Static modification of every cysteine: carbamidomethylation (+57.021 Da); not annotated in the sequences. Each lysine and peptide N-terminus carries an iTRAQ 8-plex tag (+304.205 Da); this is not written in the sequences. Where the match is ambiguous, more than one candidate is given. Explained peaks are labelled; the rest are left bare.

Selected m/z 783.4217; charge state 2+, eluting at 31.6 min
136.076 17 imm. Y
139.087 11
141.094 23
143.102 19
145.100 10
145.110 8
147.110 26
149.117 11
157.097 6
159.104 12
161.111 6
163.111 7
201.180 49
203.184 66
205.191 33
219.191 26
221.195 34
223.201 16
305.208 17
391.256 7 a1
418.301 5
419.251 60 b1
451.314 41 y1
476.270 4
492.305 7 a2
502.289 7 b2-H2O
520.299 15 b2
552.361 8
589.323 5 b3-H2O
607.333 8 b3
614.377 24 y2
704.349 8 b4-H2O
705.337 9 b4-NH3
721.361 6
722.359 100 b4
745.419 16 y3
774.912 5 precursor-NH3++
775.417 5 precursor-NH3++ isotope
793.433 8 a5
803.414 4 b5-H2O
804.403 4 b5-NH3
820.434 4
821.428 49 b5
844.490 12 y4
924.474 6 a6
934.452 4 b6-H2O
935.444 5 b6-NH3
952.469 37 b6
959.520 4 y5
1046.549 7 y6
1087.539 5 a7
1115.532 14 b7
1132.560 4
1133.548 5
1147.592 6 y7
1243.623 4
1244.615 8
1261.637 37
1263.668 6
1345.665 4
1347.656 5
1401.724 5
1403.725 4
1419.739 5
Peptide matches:
1. NTSDVMYK - 99%
Mods: only the fixed ones; Elemental formula: C54[13C]14H112N16[15N]2O21S; Calculated monoisotopic mass: 1564.8381 Da; Bond coverage: 7 of 7; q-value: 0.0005; Measured neutral mass: 1564.829 Da

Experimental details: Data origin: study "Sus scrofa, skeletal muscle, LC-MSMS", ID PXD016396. The analysed material came from Sus scrofa domesticus. Recorded for this sample: run type: fraction series; strain: Duroc x Landrace x Large White crossbred; material: longissimus dorsi skeletal muscle; multiplexed diets: control (1.31% lysine), lysine deficiency (0.83% lysine), lysine rescue, pooled reference; fraction: 10. The peptides come from proteins digested with trypsin. Recorded with HCD fragmentation (instrument: Orbitrap Fusion).